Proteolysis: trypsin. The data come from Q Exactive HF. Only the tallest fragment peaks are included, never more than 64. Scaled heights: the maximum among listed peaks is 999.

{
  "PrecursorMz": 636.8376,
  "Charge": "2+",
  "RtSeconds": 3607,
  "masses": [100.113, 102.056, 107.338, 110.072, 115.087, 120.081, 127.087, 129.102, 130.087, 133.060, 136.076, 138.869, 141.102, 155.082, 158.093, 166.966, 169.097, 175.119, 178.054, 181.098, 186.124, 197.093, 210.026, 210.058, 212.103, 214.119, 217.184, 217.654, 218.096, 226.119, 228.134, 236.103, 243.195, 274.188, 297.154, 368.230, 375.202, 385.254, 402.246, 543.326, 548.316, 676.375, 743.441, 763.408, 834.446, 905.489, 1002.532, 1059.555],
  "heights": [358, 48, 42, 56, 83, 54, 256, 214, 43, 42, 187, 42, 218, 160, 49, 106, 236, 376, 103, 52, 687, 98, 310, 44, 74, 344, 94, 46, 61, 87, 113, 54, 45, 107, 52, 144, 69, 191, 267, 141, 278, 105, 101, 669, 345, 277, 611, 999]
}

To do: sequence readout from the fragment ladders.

The precursor is at m/z 636.8376, its charge is 2+, and its neutral mass is 1271.661 Da.

The y ladder begins at 19.018 (water plus a proton) and is read from the C-terminus:
y1 175.119: +156.101 = R
y3 385.254: +210.135 = possibly L/I + P
y4 548.316: +163.062 = Y
y5 676.375: +128.059 = Q
y6 763.408: +87.033 = S
y7 834.446: +71.038 = A
y8 905.489: +71.043 = A
y9 1002.532: +97.043 = P
y10 1059.555: +57.023 = G
Remainder from the last y ion to MH+: 213.11 = possibly G + R, or N + V

Putting the steps together: [gap 213.11]GPAASQY[gap 210.135]R. This is not a full sequence.

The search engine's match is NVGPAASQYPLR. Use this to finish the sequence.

- NV: calculated 213.111, observed 213.11
- PL: calculated 210.137, observed 210.135
Calculated mass 1271.662 Da; observed 1271.661 Da.

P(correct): 99%
Labelled peaks: {"internal-GP-CO": 127.087, "imm. Y": 136.076, "internal-PA-CO": 141.102, "internal-GP": 155.082, "y1-NH3": 158.093, "internal-PA": 169.097, "y1": 175.119, "a2": 186.124, "b2-NH3": 197.093, "b2": 214.119, "internal-GPA": 226.119, "internal-GPAA": 297.154, "y3-NH3": 368.230, "y3": 385.254, "y4": 548.316, "y5": 676.375, "y6": 763.408, "y7": 834.446, "y8": 905.489, "y9": 1002.532, "y10": 1059.555}